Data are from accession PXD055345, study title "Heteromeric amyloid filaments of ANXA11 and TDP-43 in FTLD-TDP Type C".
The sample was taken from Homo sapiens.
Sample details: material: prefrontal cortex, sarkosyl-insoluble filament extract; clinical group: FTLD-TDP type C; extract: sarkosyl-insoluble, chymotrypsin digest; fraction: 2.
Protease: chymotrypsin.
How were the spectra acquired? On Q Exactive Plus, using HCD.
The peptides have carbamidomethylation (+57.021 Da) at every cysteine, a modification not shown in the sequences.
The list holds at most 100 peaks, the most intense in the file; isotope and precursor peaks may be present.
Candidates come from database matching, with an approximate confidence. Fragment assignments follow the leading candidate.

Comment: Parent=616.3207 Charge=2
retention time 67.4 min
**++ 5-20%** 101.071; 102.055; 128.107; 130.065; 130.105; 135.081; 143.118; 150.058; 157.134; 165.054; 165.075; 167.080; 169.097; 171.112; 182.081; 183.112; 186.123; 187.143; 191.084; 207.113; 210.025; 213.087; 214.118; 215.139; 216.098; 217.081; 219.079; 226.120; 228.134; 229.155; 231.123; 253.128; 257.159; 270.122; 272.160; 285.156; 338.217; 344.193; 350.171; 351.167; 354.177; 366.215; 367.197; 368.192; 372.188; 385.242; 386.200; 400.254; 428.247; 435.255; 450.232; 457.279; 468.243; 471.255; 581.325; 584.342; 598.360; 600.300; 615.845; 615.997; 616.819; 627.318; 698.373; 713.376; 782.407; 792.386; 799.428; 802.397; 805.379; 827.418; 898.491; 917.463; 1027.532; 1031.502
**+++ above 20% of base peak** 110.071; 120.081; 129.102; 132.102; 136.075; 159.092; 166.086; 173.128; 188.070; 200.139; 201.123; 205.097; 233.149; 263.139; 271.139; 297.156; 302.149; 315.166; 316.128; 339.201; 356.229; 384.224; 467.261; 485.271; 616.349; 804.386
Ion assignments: y1 +W at 205.097, y7 at 804.386, y8 +L at 917.463, y9 +N at 1031.502, b2 +VT at 201.123, b3 +N at 315.166, b4 +L at 428.247, b5 +G at 485.271, b6 +D at 600.300, b8 +KA at 799.428, b9 +V at 898.491, b10 +E at 1027.532, y2-H2O at 316.128, y8-H2O^2+ at 450.232, b2-H2O at 183.112, b3-H2O at 297.156, b5-H2O at 467.261, b5-NH3 at 468.243, b8-NH3 at 782.407, a2 at 173.128, a4 at 400.254, a5 at 457.279, int(NLG) at 285.156, int(GDKA) at 372.188, int(TNLG) at 386.200, immonium E at 102.055, immonium W at 159.092
Call: VTNLGDKAVEW
Confidence: 99%
Mass error: +1.9 ppm | Intensity explained: 29% | Cleavages seen: 8 of 10 | Protein: Nucleolar pre-ribosomal-associated protein 1 (URB1, O60287) | Protein positions: 1884-1894 | Organism: Homo sapiens | Order taken from the database: V1-T2, K7-A8